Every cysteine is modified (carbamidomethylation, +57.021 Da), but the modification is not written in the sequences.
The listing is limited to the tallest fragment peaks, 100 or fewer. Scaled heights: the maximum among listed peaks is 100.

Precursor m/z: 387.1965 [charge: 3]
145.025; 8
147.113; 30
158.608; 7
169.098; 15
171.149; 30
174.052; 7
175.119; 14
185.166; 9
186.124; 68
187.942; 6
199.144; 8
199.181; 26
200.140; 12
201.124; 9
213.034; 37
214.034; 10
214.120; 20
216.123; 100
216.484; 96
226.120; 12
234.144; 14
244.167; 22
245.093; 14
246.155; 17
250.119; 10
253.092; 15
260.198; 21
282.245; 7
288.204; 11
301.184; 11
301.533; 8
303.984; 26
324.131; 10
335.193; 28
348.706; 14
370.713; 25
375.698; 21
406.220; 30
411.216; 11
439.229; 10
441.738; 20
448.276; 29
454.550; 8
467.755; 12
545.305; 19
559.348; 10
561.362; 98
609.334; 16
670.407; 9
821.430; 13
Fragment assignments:
147.113  y1+
260.198  y2+
559.348  y5+
348.706  y6++
406.220  y7++
441.738  y8++
250.119  a2+
First choice: NYADHAVELK
Probability correct: 90%
Theoretical neutral mass: 1158.5669 Da; Cleavages seen: 6 of 9; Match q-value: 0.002; Protein match: Oxaloacetate tautomerase FAHD1, mitochondrial (fahd1, Q504E5); Precursor neutral mass: 1158.568 Da

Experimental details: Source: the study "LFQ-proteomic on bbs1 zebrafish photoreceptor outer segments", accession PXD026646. The material is from Danio rerio. The sample: material: photoreceptor outer segments (retina); genotype: bbs1 knockout; time: adult, 5 months; extract: sucrose gradient enriched outer segments. Enzyme: trypsin. The instrument was Q Exactive HF, and the fragmentation method was HCD.